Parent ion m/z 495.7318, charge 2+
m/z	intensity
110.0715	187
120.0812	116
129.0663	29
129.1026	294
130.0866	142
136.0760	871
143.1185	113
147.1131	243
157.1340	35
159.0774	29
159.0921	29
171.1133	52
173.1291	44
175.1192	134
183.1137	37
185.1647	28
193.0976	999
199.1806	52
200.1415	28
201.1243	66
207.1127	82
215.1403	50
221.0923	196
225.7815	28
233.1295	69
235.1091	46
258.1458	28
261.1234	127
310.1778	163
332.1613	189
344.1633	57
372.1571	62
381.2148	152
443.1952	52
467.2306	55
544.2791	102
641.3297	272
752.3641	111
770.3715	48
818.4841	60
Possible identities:
  GYEPYAYK, 99%
Formula: C48H63N9O14
Theoretical neutral mass: 989.4494 Da
Error: -0.4 ppm
Intensity explained: 75%
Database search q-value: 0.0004
Observed mass: 989.449 Da
Interpreted peaks: 129.1026 is y1-H2O, 130.0866 is y1-NH3, 136.0760 is Y immonium, 147.1131 is y1, 193.0976 is a2, 207.1127 is int(YA-CO), 221.0923 is b2, 233.1295 is int(PY-CO), 235.1091 is int(YA), 261.1234 is int(PY), 310.1778 is y2, 332.1613 is int(PYA), 381.2148 is y3, 544.2791 is y4, 641.3297 is y5, 752.3641 is y6-H2O, 770.3715 is y6

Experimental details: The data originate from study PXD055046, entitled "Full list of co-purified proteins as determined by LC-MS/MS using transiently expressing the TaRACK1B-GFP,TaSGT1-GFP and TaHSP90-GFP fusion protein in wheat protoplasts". Source species: Triticum aestivum. Sample details: material: protoplasts; genotype: transient expression of TaSGT1-GFP; treatment: bait TaSGT1-GFP; time: 16 h after transfection; extract: immunoprecipitation eluate. The peptides result from digestion with trypsin. Dissociation method: HCD.